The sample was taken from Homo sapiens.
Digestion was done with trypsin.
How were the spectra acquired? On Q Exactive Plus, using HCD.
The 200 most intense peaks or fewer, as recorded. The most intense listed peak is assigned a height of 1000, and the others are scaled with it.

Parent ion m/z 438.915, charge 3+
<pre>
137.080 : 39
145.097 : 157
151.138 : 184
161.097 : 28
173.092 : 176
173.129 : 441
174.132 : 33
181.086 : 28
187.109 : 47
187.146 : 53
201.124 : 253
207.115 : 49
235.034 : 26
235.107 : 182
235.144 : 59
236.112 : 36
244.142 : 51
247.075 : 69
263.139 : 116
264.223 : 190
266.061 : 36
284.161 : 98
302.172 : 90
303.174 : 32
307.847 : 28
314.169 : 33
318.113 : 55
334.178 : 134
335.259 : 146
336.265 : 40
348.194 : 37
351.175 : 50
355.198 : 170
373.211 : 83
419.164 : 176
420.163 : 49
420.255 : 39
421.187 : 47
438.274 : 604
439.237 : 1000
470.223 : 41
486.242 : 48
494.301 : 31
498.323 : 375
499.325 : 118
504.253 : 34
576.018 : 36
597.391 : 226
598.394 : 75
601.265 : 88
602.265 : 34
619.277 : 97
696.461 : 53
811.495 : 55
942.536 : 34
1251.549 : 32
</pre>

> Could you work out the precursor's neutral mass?
1313.723 Da, from (m/z − 1.00728) × 3.

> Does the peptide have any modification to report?
Yes, report a SILAC label on K12.

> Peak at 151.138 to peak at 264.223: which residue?
A gap of 113.085 fits leucine or isoleucine (L/I), residue mass 113.084.

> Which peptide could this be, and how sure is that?
TVTAMDVVYALK[Label:2H(4)], 99%

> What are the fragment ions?
145.097 (int TA-CO), 151.138 (y1), 173.092 (int TA), 173.129 (a2), 174.132 (a2 M+1), 201.124 (b2), 207.115 (int YA-CO), 235.107 (int YA), 235.144 (int VY-CO), 236.112 (int YA M+1), 247.075 (int MD), 263.139 (int VY), 264.223 (y2), 284.161 (b3-H2O), 302.172 (b3), 303.174 (b3 M+1), 314.169 (int DVV), 318.113 (int AMD), 334.178 (int VYA), 335.259 (y3), 336.265 (y3 M+1), 348.194 (int YAL), 355.198 (b4-H2O), 373.211 (b4), 419.164 (int TAMD), 420.163 (int TAMD M+1), 486.242 (b5-H2O), 498.323 (y4), 499.325 (y4 M+1), 504.253 (b5), 597.391 (y5), 598.394 (y5 M+1), 601.265 (b6-H2O), 602.265 (b6-H2O M+1), 619.277 (b6), 696.461 (y6), 811.495 (y7), 942.536 (y8)

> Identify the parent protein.
Histone H4 (H4C1, P62805), residues 81 to 92.